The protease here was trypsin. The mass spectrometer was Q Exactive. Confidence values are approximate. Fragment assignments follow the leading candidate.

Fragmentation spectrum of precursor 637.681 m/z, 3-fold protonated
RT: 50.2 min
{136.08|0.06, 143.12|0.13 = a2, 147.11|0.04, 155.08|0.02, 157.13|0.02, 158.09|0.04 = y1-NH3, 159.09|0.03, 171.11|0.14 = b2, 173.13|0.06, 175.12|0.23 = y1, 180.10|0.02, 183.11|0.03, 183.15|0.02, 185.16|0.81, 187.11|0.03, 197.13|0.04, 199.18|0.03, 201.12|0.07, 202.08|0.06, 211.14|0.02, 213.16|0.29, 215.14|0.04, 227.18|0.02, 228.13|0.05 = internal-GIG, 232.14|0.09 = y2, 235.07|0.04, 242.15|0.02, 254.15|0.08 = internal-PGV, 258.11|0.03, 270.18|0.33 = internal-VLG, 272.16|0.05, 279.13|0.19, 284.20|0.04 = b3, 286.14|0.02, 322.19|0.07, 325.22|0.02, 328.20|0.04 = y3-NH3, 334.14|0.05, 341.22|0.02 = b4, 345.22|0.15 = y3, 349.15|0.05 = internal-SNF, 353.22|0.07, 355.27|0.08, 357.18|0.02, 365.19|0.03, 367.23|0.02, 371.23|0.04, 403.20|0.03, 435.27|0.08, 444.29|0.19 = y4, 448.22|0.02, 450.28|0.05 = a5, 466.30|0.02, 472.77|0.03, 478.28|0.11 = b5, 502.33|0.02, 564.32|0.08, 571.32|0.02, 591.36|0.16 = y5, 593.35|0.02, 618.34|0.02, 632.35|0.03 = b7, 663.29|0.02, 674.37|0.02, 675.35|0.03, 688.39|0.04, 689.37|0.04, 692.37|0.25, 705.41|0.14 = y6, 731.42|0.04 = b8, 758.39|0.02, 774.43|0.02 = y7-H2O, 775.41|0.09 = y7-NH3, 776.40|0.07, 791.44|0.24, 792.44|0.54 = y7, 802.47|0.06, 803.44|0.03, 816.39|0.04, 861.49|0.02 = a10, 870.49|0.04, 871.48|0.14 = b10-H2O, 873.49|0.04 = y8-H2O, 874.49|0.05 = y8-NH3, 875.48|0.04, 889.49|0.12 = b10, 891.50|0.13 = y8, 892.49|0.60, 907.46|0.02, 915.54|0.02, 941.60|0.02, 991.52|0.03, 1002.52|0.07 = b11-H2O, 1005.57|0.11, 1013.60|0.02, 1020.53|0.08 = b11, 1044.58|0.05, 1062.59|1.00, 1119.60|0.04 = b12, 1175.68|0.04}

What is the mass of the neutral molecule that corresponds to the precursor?
1910.021 Da. Working: subtract the proton mass 1.00728 from the m/z, then multiply by 3.

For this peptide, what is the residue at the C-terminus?
That is arginine (R).

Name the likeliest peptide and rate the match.
LGIGHPGVASMVSNFVLGR (99%)

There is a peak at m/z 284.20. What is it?
Ion b3 is the peak at m/z 284.20: the first 3 residues (LGI), charge 1+.

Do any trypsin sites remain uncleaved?
No site was missed.

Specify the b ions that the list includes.
b2, b3, b4, b5, b7, b8, b10, b11 and b12.